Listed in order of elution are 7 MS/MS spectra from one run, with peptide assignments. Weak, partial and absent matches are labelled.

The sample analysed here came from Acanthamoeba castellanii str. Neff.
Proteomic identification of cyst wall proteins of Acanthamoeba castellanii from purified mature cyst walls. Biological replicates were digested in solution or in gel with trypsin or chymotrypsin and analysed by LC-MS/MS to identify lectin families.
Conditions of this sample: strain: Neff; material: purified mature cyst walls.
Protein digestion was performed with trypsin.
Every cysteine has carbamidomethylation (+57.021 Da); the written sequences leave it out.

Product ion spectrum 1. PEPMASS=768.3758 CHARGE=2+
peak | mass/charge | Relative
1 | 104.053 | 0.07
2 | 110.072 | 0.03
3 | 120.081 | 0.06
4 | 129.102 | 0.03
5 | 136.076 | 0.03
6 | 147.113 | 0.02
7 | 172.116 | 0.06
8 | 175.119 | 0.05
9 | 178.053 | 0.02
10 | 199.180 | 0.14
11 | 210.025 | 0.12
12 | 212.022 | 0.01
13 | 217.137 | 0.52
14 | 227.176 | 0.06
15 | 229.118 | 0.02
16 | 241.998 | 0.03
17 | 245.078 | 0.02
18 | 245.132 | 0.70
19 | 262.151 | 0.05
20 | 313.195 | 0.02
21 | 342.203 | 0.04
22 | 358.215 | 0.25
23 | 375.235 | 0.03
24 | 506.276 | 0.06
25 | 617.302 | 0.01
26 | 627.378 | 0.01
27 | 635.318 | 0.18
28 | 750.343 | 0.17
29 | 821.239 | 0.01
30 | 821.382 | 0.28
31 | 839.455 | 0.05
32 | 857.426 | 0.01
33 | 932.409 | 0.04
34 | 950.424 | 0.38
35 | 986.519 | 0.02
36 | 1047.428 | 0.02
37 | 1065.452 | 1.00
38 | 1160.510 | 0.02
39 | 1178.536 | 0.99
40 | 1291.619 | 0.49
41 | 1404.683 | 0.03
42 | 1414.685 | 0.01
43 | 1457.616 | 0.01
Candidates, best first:
1. MLILDEADEMLSR	99%
Chemical formula: C64H110N16O23S2
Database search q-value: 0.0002
Protein match: RNA helicase (ACA1_266080, L8H2B8)
Fragment annotation: imm. M at 104.05; y1 at 175.12; internal LI-28 at 199.18; a2 at 217.14; internal LI at 227.18; internal LD at 229.12; internal DE at 245.08; b2 at 245.13; y2 at 262.15; internal ILD at 342.20; b3 at 358.22; y3 at 375.24; y4 at 506.28; y5-18 at 617.30; y5 at 635.32; y6 at 750.34; y7 at 821.38; y8-18 at 932.41; y8 at 950.42; y9 at 1065.45; y10 at 1178.54; y11 at 1291.62

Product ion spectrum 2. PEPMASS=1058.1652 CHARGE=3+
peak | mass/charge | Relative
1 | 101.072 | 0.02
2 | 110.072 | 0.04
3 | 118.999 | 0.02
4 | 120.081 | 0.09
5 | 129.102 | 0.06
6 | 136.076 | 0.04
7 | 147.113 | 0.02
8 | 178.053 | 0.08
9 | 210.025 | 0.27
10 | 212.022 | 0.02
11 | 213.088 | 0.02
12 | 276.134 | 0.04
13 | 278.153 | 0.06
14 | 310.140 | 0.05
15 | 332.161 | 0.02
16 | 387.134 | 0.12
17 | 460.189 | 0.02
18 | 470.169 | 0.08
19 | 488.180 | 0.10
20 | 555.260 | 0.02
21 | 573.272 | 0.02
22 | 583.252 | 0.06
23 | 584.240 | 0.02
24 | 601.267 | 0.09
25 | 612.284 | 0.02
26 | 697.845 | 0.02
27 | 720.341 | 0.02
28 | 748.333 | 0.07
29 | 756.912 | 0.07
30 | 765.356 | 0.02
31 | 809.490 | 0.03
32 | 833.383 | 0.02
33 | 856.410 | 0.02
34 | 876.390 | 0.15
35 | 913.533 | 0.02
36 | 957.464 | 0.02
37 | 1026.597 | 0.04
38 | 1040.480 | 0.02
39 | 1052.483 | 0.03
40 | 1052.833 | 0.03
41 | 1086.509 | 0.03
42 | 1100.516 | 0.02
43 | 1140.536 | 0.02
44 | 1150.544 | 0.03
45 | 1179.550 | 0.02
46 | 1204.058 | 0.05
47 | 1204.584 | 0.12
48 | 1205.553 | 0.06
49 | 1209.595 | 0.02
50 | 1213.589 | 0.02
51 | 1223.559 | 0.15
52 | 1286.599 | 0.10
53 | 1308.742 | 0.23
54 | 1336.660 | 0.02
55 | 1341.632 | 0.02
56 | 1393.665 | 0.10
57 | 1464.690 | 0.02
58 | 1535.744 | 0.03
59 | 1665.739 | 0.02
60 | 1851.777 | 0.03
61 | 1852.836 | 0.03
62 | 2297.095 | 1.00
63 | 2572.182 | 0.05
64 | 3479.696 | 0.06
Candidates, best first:
1. CPETLFQPSFLGMEAAGIHETTYNSIMK	99%
Chemical formula: C140H214N34O44S3
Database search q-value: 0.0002
Fragment annotation: imm. Q at 101.07; imm. H at 110.07; imm. F at 120.08; y1-18 at 129.10; imm. Y at 136.08; y1 at 147.11; internal FQ at 276.13; y2 at 278.15; internal PSF at 332.16; b3 at 387.13; b4-18 at 470.17; b4 at 488.18; b5-18 at 583.25; b5 at 601.27; y10^2 at 612.28; b6 at 748.33; y7 at 856.41; b7 at 876.39; y8 at 957.46; p-17^3 at 1052.48; y9 at 1086.51; y20^2 at 1100.52; y21-17^2 at 1140.54; b21-17^2 at 1150.54; y22-18^2 at 1204.06; y22-17^2 at 1204.58; y10-18 at 1205.55; y10 at 1223.56; y23^2 at 1286.60; y11 at 1336.66; y12 at 1393.67; y13 at 1464.69; y14 at 1535.74; y17 at 1852.84; y21 at 2297.10; y23 at 2572.18

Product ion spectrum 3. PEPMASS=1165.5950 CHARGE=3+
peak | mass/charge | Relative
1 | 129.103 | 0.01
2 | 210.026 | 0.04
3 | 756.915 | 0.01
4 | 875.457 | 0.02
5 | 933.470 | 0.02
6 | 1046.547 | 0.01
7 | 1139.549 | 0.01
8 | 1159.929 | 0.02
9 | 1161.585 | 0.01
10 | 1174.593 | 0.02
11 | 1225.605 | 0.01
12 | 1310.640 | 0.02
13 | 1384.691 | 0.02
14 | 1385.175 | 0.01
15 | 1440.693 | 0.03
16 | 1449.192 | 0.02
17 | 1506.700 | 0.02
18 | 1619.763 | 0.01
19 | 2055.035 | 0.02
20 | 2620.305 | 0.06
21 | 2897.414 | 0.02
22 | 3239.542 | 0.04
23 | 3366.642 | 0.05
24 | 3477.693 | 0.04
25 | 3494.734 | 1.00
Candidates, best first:
1. KKAGVDEFPFVAHLLSWEHEQISSEALEAAR	60%
Fragment annotation: b2^2 at 129.10; b8 at 875.46; y9 at 933.47; y10 at 1046.55; p-17^3 at 1159.93; y11 at 1174.59; y23^2 at 1310.64; y13 at 1440.69; y29^2 at 1619.76; b18 at 2055.04; y23 at 2620.31; y30 at 3366.64; p at 3494.73

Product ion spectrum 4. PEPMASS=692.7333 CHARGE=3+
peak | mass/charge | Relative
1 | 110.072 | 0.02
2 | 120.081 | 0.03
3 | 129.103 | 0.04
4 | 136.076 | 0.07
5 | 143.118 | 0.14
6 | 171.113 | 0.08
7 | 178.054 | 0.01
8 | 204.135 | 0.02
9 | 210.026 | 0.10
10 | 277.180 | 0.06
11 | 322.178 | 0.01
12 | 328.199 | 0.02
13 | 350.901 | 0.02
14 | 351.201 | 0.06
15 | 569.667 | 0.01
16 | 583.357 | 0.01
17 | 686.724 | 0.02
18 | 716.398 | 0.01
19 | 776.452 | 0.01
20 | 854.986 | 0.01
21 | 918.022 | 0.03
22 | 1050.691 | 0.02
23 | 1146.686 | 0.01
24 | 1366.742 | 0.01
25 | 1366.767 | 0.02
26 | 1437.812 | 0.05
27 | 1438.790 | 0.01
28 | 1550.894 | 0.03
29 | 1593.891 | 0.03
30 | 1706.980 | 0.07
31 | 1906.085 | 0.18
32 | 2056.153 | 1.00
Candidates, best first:
1. AVAGAGVLAGYDKLQVLVFGK	90%
Chemical formula: C97H158N24O26
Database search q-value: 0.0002
Protein match: ADP/ATP translocase (ACA1_128450, L8GUU6)
Fragment annotation: imm. F at 120.08; y1-18 at 129.10; imm. Y at 136.08; a2 at 143.12; b2 at 171.11; y2 at 204.14; y3 at 351.20; p-18^3 at 686.72; b18-17^2 at 854.99; y18^2 at 918.02; y10 at 1146.69; y12 at 1366.77; y13 at 1437.81; y14 at 1550.89; y16 at 1706.98; y19 at 1906.09

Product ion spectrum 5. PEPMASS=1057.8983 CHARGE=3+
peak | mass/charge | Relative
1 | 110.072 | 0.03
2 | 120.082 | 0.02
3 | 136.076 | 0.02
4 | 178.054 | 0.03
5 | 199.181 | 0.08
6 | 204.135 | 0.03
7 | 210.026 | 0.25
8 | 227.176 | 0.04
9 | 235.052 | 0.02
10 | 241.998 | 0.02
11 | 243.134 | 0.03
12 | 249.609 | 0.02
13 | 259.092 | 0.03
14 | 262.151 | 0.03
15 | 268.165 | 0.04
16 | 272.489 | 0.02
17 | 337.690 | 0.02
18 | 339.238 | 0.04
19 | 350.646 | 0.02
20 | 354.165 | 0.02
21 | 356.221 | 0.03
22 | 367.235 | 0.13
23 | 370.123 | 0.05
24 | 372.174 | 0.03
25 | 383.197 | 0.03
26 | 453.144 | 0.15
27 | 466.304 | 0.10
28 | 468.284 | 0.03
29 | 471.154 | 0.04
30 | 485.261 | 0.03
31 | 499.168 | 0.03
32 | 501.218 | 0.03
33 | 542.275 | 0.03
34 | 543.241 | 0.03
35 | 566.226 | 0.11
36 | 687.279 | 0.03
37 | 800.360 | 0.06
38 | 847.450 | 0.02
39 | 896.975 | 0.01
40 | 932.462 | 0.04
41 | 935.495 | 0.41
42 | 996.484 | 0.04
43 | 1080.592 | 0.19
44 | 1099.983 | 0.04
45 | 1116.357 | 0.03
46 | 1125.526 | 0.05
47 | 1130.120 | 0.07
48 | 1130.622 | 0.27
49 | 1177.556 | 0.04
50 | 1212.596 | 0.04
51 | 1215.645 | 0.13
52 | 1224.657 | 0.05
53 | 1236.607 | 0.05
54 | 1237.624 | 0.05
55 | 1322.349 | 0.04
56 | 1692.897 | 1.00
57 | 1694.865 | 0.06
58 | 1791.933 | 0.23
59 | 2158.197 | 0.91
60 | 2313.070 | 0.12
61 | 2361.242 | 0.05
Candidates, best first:
1. ILEEEEGITPGLVVPVFISVDPYRDTVGK	90%
Chemical formula: C145H231N33O46
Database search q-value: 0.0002
Protein match: Electron transport SCO1/SenC family protein (ACA1_181610, L8H7Q3)
Fragment annotation: imm. F at 120.08; imm. Y at 136.08; a2 at 199.18; y2 at 204.14; b2 at 227.18; internal LE at 243.13; internal EE at 259.09; internal PGL at 268.17; internal LEE-18 at 354.17; b3 at 356.22; internal PGLV at 367.24; internal LEE at 372.17; internal PGLVV at 466.30; b4 at 485.26; internal LEEE at 501.22; b7 at 800.36; y8 at 935.50; b9-18 at 996.48; y21^2 at 1130.12; y11 at 1236.61; y15 at 1692.90; y20 at 2158.20

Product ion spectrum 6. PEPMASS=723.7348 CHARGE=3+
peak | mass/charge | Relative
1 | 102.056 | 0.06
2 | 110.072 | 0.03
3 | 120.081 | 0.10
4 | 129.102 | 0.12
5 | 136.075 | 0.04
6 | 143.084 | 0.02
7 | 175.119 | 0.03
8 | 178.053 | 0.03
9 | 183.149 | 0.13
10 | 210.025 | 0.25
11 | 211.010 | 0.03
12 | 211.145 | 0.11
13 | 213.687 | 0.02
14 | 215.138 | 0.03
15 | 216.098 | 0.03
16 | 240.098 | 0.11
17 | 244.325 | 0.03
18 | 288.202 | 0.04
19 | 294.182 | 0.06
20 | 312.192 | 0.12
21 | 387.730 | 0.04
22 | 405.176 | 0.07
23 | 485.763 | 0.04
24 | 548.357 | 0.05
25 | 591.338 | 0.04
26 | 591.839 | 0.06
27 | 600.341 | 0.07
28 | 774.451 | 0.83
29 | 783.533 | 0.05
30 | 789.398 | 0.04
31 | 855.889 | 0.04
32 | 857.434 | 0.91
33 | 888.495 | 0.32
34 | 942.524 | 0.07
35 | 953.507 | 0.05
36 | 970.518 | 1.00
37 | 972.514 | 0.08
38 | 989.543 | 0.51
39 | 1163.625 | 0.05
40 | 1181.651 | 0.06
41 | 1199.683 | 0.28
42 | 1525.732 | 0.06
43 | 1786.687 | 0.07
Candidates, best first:
1. DLRETIELPLTNPELFLR	90%
Chemical formula: C98H161N25O30
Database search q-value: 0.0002
Protein match: 26S proteasome AAAATPase subunit RPT4a, putative (ACA1_315060, L8GZM9)
Fragment annotation: imm. E at 102.06; imm. F at 120.08; y1 at 175.12; internal LP-28 at 183.15; internal LP at 211.15; internal TI at 215.14; internal TN at 216.10; y2 at 288.20; internal PLT-18 at 294.18; internal PLT at 312.19; y6^2 at 387.73; b8^2 at 485.76; y4 at 548.36; y10-18^2 at 591.34; y10^2 at 600.34; y6 at 774.45; b7 at 857.43; y7 at 888.50; a8 at 942.52; b8 at 970.52; y8-17 at 972.51; y8 at 989.54; b10-17 at 1163.63; y10 at 1199.68

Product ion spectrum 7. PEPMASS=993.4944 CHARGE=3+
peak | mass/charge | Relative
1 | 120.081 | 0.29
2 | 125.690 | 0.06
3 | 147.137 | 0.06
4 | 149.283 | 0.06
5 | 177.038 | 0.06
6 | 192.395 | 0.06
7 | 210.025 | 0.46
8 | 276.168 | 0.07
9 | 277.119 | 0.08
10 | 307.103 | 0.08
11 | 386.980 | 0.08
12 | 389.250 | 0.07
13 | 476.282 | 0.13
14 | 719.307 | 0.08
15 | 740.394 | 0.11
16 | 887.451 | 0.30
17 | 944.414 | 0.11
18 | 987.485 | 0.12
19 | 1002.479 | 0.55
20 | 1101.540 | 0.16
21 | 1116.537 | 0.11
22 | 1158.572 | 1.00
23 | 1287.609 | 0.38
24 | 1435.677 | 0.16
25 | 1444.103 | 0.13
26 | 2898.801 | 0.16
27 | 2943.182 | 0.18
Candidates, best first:
1. ALSSATQTNIEIDSLFEGVDFYTSITR	90%
Chemical formula: C131H204N32O47
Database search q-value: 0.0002
Protein match: High molecular weight heat shock protein (ACA1_387860, L8GG56)
Fragment annotation: imm. F at 120.08; y2 at 276.17; y3 at 389.25; y4 at 476.28; y6 at 740.39; y7 at 887.45; p-18^3 at 987.49; y8 at 1002.48; y9 at 1101.54; b11 at 1116.54; y10 at 1158.57; y11 at 1287.61